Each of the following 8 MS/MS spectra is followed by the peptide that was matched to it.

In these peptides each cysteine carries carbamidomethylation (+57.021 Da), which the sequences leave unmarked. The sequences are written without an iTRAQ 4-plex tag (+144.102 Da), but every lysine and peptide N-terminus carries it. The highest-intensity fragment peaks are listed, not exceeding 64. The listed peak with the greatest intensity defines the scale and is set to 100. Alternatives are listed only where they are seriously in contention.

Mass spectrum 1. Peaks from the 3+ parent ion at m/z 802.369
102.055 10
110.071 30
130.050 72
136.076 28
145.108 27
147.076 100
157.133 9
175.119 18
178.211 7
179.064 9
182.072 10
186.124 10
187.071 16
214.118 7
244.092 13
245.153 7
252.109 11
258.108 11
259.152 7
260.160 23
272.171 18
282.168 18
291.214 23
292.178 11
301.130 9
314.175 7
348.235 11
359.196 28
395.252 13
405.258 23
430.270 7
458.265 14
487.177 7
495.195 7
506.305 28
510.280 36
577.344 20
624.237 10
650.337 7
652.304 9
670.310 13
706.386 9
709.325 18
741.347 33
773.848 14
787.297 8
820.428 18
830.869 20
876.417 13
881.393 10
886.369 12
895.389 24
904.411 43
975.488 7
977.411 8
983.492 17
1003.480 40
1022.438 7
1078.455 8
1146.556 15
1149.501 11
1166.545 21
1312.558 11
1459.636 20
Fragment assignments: y1 at 147.08, y2 at 260.16, b1 at 282.17, b2 at 395.25, b3 at 510.28, b4 at 670.31, b5 at 741.35, b6 at 904.41, b7 at 1003.48, b8 at 1166.55, b9(2+) at 652.30, b10(2+) at 709.33, b11(2+) at 773.85, b12(2+) at 830.87, b13(2+) at 895.39, y1-NH3 at 130.05, y3-NH3 at 314.18, a6 at 876.42, a7 at 975.49, int GE at 187.07, int NE at 244.09, int HN at 252.11, int GEA at 258.11, int YH at 301.13, int NENE at 487.18, int HNEN at 495.20, imm. E at 102.06, imm. H at 110.07, imm. Y at 136.08, intact tag at 145.11
Ranked matches:
1) HIDCAYVYHNENEVGEAIQ [near certain, 99%]
From protein: Aldo-keto reductase family 1 member B7 (Akr1b7, P21300); Location: 42-60; Protein's organism: Mus musculus; Neutral mass: 2404.085 Da; Order not shown by the fragments: V14-A17

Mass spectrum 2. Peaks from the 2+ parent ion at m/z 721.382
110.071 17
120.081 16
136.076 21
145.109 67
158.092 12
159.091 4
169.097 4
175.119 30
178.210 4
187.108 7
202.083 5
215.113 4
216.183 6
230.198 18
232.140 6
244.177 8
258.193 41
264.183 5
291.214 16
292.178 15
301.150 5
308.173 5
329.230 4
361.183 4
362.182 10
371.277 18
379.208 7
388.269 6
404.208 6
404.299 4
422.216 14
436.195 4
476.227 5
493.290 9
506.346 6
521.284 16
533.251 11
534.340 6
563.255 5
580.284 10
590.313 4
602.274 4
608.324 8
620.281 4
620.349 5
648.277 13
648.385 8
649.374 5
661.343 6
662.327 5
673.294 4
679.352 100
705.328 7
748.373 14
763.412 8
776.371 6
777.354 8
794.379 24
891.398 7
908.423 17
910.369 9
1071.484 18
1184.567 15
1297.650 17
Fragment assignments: y1 at 175.12, y2 at 232.14, y3 at 379.21, y5 at 580.28, y6 at 679.35, y7 at 794.38, y8 at 908.42, y9 at 1071.48, y10 at 1184.57, b1 at 258.19, b2 at 371.28, b3 at 534.34, b4 at 648.39, b5 at 763.41, y1-NH3 at 158.09, y2-NH3 at 215.11, y3-NH3 at 362.18, y4-NH3 at 476.23, y5-NH3 at 563.26, y6-H2O at 661.34, y6-NH3 at 662.33, y7-H2O at 776.37, y7-NH3 at 777.35, y8-NH3 at 891.40, a1 at 230.20, a3 at 506.35, int VS-H2O at 169.10, int VS at 187.11, int SN at 202.08, int VSN at 301.15, imm. F at 120.08, imm. Y at 136.08, intact tag at 145.11
Ranked matches:
1) LLYNN(deam)VSNFGR [near certain, 99%]
Neutral mass: 1440.749 Da; Order not shown by the fragments: S7-N8

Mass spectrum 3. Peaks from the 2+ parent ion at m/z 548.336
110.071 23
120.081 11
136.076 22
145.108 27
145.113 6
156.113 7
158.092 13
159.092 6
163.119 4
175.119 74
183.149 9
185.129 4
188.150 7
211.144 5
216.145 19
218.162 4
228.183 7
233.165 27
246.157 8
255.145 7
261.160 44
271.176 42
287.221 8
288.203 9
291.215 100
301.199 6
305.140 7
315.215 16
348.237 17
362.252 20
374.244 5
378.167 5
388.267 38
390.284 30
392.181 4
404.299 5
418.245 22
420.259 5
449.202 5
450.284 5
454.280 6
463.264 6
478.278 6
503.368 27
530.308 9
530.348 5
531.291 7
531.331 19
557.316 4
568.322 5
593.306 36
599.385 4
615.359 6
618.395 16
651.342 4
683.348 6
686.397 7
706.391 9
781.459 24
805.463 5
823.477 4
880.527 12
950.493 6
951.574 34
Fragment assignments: y1 at 291.22, y2 at 390.28, y3 at 503.37, y4 at 618.40, y5 at 781.46, y6 at 880.53, b1 at 216.15, b2 at 315.22, b3 at 478.28, b4 at 593.31, b5 at 706.39, b6 at 805.46, a1 at 188.15, a2 at 287.22, a3 at 450.28, int VYD at 378.17, int YDI at 392.18, imm. Y at 136.08, intact tag at 145.11
Ranked matches:
1) AVYDIVK [near certain, 99%]
From protein: Erlin-2 (Erlin2, Q8BFZ9); Location: 99-105; Protein's organism: Mus musculus; Neutral mass: 1094.657 Da; Order not shown by the fragments: none

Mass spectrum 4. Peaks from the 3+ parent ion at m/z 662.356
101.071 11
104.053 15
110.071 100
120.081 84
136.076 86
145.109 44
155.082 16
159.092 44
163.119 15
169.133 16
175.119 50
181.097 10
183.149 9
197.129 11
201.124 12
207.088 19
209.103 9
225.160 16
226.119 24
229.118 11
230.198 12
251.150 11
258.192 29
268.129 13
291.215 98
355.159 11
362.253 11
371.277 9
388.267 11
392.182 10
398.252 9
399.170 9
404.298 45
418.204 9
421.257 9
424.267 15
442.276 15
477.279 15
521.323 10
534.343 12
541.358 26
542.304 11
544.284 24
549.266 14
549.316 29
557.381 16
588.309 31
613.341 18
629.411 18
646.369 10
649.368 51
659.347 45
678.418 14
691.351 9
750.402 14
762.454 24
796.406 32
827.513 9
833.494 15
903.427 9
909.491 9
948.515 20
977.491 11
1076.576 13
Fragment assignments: y1 at 175.12, y3(2+) at 181.10, y4 at 418.20, y6 at 588.31, y7 at 659.35, y8 at 796.41, y9 at 909.49, b1 at 258.19, b2 at 371.28, b3 at 534.34, b4 at 649.37, b5 at 762.45, b6 at 833.49, b7 at 948.52, b8 at 1076.58, a1 at 230.20, int LYD at 392.18, imm. Q at 101.07, imm. H at 110.07, imm. Y at 136.08, intact tag at 145.11
Ranked matches:
1) LLYDLADQLHAAVGAS(fo)R [very likely, 85%]
From protein: Electron transfer flavoprotein subunit alpha, mitochondrial (Etfa, Q99LC5); Location: 233-249; Protein's organism: Mus musculus; Neutral mass: 1984.046 Da; Order not shown by the fragments: A12-V13, A15-S16

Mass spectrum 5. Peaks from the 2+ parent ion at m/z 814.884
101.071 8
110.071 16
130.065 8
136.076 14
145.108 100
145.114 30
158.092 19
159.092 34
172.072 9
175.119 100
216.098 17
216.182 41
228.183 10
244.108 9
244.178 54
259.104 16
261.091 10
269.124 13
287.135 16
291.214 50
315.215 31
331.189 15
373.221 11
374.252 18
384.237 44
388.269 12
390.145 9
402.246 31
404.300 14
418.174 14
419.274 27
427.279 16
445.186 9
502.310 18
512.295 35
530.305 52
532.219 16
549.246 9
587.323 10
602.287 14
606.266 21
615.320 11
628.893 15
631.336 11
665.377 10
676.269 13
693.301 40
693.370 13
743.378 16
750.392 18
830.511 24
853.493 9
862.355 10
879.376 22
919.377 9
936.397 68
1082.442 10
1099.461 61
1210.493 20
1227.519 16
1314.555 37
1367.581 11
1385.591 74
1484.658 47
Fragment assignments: y1 at 175.12, y4 at 549.25, y5 at 606.27, y6 at 693.30, y7 at 879.38, y8 at 936.40, y9 at 1099.46, y10 at 1227.52, y11 at 1314.56, y12 at 1385.59, b1 at 244.18, b2 at 315.22, b3 at 402.25, b4 at 530.31, b5 at 693.37, b6 at 750.39, y1-NH3 at 158.09, y2-NH3 at 287.14, y3-NH3 at 418.17, y4-NH3 at 532.22, y6-NH3 at 676.27, y7-NH3 at 862.36, y8-NH3 at 919.38, y9-NH3 at 1082.44, y10-NH3 at 1210.49, y12-H2O at 1367.58, b3-H2O at 384.24, b4-H2O at 512.30, a1 at 216.18, a3 at 374.25, a4 at 502.31, a5 at 665.38, int GN at 172.07, int SQ at 216.10, int GW at 244.11, int SGN at 259.10, int ME at 261.09, int SGNM at 390.15, int WSGN at 445.19, imm. Q at 101.07, imm. Y at 136.08, imm. W at 159.09, intact tag at 145.11
Ranked matches:
1) VASQYGWSGNMER [near certain, 99%]
From protein: Endoplasmin (Hsp90b1, P08113); Location: 648-660; Protein's organism: Mus musculus; Neutral mass: 1627.753 Da; Order not shown by the fragments: N10-E12

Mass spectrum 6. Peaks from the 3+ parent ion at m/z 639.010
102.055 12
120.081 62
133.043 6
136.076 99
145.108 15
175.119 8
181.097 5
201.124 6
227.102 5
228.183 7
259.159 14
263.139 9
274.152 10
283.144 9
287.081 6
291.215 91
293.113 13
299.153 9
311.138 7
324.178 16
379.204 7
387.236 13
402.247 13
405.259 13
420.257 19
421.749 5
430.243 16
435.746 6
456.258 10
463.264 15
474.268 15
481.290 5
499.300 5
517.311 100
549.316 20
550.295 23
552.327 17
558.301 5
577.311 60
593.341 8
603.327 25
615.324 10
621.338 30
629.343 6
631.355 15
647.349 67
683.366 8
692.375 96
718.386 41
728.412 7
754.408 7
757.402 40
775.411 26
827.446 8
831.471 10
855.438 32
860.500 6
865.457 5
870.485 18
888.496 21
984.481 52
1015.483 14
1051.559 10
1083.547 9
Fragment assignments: y1 at 291.22, y2 at 420.26, y3 at 517.31, y3(2+) at 259.16, y4 at 631.36, y5 at 718.39, y6 at 831.47, y10(2+) at 647.35, b1 at 274.15, b2 at 387.24, b3 at 474.27, b4 at 621.34, b5 at 692.38, b6 at 855.44, b7 at 984.48, b8 at 1083.55, y2-H2O at 402.25, y3-H2O at 499.30, b3-H2O at 456.26, b4-H2O at 603.33, a4 at 593.34, a6 at 827.45, int IS at 201.12, int PE at 227.10, int YE at 293.11, imm. E at 102.06, imm. F at 120.08, imm. Y at 136.08, intact tag at 145.11
Ranked matches:
1) EISFAYEVLSNPEK at M+1 [near certain, 99%]
From protein: DnaJ homolog subfamily A member 2 (Dnaja2, Q9QYJ0); Location: 49-62; Protein's organism: Mus musculus; Neutral mass: 1914.008 Da (M+1 peak); Order not shown by the fragments: none

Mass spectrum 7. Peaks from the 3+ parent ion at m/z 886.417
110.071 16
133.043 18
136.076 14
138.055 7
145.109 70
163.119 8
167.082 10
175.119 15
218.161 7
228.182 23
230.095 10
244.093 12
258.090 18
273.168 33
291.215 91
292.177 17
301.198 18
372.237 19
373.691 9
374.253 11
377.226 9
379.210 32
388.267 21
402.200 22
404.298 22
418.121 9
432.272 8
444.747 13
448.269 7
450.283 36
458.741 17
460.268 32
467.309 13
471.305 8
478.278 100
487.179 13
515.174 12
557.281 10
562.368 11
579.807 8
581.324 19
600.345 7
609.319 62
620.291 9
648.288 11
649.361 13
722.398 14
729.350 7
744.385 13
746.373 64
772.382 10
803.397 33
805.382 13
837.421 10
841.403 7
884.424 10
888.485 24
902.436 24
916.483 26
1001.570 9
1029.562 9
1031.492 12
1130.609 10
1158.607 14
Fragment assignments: y1 at 291.22, y2 at 404.30, y4 at 562.37, y5 at 722.40, y6 at 837.42, b5 at 746.37, b5(2+) at 373.69, b6 at 803.40, b6(2+) at 402.20, b7 at 916.48, b7(2+) at 458.74, b8 at 1029.56, b9 at 1158.61, b9(2+) at 579.81, b5-NH3 at 729.35, a7 at 888.49, a8 at 1001.57, a9 at 1130.61, imm. C(cam) at 133.04, intact tag at 145.11
Ranked matches:
1) RICGN(deam)GILEMNEQCDCGTLK [very likely, 90%]
From protein: Disintegrin and metalloproteinase domain-containing protein 5 (Adam5, Q3TTE0); Location: 389-408; Protein's organism: Mus musculus; Neutral mass: 2656.229 Da; Order not shown by the fragments: R1-N5, M10-C14, G17-T18

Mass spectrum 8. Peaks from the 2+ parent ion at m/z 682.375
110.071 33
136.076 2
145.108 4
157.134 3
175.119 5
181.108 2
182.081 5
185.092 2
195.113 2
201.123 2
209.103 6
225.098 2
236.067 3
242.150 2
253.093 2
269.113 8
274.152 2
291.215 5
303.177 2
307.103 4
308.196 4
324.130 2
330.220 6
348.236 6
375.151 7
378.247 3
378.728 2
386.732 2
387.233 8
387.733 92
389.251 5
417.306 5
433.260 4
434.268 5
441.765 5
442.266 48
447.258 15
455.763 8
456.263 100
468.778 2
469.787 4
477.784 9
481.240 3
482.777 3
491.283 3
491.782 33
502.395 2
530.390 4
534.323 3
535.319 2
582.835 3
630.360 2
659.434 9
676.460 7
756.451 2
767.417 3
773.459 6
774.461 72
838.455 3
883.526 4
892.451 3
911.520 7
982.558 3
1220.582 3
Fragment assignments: y1 at 182.08, y2 at 269.11, b1 at 417.31, b2 at 530.39, b3 at 659.43, b4 at 774.46, b4(2+) at 387.73, b5 at 911.52, b5(2+) at 456.26, b6 at 982.56, b6(2+) at 491.78, b4-H2O at 756.45, b4-H2O(2+) at 378.73, b5-H2O(2+) at 447.26, b6-H2O(2+) at 482.78, b8-H2O(2+) at 582.84, a2 at 502.40, a5 at 883.53, int HA-CO at 181.11, int IS at 201.12, int HA at 209.10, int DH-CO at 225.10, int DH at 253.09, int DHA at 324.13, imm. H at 110.07, imm. Y at 136.08, intact tag at 145.11
Ranked matches:
1) KIEDHAISY [near certain, 99%]
From protein: CUB and zona pellucida-like domain-containing protein 1 (Cuzd1, P70412); Location: 330-338; Protein's organism: Mus musculus; Neutral mass: 1362.735 Da; Order not shown by the fragments: none

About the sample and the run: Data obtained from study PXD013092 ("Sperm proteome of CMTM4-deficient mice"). The specimen is from Mus musculus. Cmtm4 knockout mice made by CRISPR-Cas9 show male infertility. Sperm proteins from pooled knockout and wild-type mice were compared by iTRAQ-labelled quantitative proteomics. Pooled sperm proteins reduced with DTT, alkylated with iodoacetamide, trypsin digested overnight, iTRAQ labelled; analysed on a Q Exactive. Proteolysis: trypsin. Instrument of acquisition: Q Exactive.